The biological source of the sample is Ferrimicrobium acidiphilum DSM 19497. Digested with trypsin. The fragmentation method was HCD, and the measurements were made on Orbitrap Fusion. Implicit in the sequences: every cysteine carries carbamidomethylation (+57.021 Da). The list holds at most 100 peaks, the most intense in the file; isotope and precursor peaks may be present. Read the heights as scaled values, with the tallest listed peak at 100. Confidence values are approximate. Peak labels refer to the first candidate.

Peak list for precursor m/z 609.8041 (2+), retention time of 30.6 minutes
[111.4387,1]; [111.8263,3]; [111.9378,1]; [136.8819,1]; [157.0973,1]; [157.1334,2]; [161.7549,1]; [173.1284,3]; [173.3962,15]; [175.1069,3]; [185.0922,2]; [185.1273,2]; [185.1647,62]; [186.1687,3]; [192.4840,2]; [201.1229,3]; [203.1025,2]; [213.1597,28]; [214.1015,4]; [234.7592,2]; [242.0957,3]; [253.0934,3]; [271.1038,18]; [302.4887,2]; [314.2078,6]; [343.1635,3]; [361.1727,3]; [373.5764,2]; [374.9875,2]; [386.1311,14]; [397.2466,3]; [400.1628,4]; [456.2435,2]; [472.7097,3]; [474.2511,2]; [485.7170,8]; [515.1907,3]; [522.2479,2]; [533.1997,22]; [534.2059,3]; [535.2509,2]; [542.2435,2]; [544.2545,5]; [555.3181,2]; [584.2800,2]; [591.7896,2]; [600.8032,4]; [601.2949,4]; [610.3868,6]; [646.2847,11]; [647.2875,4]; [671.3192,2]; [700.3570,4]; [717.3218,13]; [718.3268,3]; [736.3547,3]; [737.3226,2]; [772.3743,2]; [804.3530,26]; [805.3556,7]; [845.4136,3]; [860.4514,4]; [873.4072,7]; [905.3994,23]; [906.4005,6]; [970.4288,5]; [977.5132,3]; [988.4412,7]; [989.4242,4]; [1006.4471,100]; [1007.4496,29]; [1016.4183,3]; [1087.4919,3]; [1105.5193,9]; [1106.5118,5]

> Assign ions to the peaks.
y2 271.10
y3 386.13
y4 533.20
y5 646.28
y6 717.32
y7 804.35
y8 905.40
y9 1006.45
y10 1105.52
b2 213.16
b3 314.21
y2-H2O 253.09
y4-H2O 515.19
y9-H2O 988.44
y10-H2O 2+ 544.25
b4-H2O 397.25
b6-H2O 555.32
a2 185.16
precursor-H2O 2+ 600.80
precursor-NH3 2+ 601.29
int. AI-CO 157.13
int. VT-CO 173.13
int. TT-CO 175.11
int. TT-H2O 185.09
int. AI 185.13
int. VT 201.12
int. TT 203.10
int. TTSA 361.17
int. FDH 400.16
a2 isotope 186.17
y4 isotope 534.21
y5 isotope 647.29
y6 isotope 718.33
y7 isotope 805.36
y8 isotope 906.40
y9 isotope 1007.45

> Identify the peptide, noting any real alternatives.
IVTTSAIFDHD
Est. probability: 0.99

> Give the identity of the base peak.
The ion at m/z 1006.4471 is y9, corresponding to the last 9 residues (TTSAIFDHD), charge 1+.

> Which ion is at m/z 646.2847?
m/z 646.2847 is due to y5, that is, the last 5 residues (IFDHD), charge 1+.

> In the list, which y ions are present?
y2, y3, y4, y5, y6, y7, y8, y9 and y10.